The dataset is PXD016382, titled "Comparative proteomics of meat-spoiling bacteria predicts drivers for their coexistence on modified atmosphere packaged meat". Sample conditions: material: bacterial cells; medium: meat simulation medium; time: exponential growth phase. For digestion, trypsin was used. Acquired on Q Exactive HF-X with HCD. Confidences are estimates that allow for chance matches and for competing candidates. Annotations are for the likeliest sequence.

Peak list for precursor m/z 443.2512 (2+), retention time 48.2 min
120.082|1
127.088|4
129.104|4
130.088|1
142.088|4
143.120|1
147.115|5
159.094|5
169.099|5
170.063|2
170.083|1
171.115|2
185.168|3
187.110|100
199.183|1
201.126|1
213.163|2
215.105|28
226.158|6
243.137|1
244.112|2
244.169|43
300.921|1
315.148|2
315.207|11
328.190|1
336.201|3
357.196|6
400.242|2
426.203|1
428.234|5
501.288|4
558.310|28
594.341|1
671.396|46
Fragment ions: 129.104 -> y(1)-H2O, 130.088 -> y(1)-NH3, 143.120 -> int. LG-CO, 147.115 -> y(1), 159.094 -> immonium W, 169.099 -> int. AP, 171.115 -> int. LG, 185.168 -> int. VL-CO, 187.110 -> a(2), 213.163 -> int. VL, 215.105 -> b(2), 226.158 -> y(2)-H2O, 244.112 -> int. GW, 244.169 -> y(2), 315.148 -> int. GWA, 315.207 -> y(3), 328.190 -> b(3), 336.201 -> y(6)^2, 357.196 -> int. LGW, 428.234 -> int. LGWA, 501.288 -> y(4), 558.310 -> y(5), 671.396 -> y(6)
ID: DVLGWAPK, near certain, 99%
Calculated mass: 884.4756 Da; Matched intensity: 94%; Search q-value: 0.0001; Neutral mass: 884.488 Da